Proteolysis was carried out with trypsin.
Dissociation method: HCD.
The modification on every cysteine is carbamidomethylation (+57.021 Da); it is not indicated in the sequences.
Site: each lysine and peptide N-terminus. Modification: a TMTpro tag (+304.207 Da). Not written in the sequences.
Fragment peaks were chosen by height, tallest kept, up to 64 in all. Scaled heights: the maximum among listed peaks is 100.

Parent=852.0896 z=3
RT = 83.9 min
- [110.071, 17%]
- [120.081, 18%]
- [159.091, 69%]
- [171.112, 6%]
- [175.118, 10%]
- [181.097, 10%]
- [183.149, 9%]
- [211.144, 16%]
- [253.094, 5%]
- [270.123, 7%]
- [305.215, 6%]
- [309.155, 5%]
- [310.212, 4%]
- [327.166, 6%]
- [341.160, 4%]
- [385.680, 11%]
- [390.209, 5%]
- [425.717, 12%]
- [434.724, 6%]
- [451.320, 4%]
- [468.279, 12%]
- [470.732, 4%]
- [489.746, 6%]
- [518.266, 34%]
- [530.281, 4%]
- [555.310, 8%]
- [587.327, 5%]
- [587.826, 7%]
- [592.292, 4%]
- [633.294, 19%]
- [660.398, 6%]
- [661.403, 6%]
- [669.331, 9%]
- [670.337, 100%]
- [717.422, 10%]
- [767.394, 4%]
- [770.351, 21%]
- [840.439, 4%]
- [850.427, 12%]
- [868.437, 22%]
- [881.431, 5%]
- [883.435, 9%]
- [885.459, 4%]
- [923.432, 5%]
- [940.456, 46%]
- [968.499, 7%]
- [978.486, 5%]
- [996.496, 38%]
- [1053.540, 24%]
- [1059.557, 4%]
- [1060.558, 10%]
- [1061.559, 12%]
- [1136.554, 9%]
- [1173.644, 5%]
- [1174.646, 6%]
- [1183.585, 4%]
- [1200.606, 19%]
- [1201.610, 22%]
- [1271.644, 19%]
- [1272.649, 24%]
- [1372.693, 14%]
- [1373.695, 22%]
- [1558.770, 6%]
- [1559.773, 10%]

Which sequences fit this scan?
#1 YSDPTQWTAFLGLHDQSQR	very high

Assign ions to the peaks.
175.118: y1; 390.209: y3; 518.266: y4; 633.294: y5; 770.351: y6; 385.680: y6^2; 883.435: y7; 940.456: y8; 470.732: y8^2; 1053.540: y9; 1200.606: y10; 1271.644: y11; 1372.693: y12; 1558.770: y13; 468.279: b1; 555.310: b2; 670.337: b3; 767.394: b4; 868.437: b5; 996.496: b6; 923.432: y8-17; 1183.585: y10-17; 592.292: y10-17^2; 850.427: b5-18; 978.486: b6-18; 840.439: a5; 968.499: a6; 171.112: internal LG; 253.094: internal HD; 309.155: internal PTQ-18; 327.166: internal PTQ; 110.071: imm. H; 120.081: imm. F; 159.091: imm. W; 305.215: cleaved tag; 1201.610: y10 M+1; 1272.649: y11 M+1; 1373.695: y12 M+1; 1559.773: y13 M+1

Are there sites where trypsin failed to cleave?
None.

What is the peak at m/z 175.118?
m/z 175.118 corresponds to y1, i.e. the last residue (R), charge 1+.

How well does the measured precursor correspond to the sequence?
The m/z calculates to 852.0930, so the error is -4.0 ppm.

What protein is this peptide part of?
Suppressor of tumorigenicity 14 protein (ST14, Q9Y5Y6), residues 666 to 684.